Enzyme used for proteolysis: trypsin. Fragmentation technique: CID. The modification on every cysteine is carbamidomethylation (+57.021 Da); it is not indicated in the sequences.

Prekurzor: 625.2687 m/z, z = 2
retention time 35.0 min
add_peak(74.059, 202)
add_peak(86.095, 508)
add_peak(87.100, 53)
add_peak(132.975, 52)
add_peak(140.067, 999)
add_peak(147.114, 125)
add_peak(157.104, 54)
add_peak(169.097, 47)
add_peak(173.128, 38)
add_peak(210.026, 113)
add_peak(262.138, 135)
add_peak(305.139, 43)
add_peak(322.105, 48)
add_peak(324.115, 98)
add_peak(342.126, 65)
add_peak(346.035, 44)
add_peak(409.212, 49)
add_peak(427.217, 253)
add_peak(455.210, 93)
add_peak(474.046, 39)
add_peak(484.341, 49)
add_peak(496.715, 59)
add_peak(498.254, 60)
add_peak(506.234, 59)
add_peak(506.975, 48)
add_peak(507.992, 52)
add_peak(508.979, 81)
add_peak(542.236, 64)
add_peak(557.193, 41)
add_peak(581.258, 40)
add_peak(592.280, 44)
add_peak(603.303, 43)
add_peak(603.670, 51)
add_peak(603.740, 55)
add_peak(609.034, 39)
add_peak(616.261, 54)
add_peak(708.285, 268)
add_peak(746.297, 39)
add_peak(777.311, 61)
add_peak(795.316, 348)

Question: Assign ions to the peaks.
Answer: y1 147.114 | y2 262.138 | y6 708.285 | y7 795.316 | b3 342.126 | b4 455.210 | b5 542.236 | y7-H2O 777.311 | y9-NH3 2+ 496.715 | b3-H2O 324.115 | b6-H2O 581.258 | a4 427.217 | precursor-H2O 2+ 616.261 | immonium T 74.059 | immonium L/I 86.095 | immonium L/I M+1 87.100

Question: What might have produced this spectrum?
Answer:
#1 [Gln->pyro-Glu]-QETLSGEEMDK (0.99)

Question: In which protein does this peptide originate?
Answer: (2Fe-2S)-binding protein (fdx, I3R5R2), residues 162 to 172.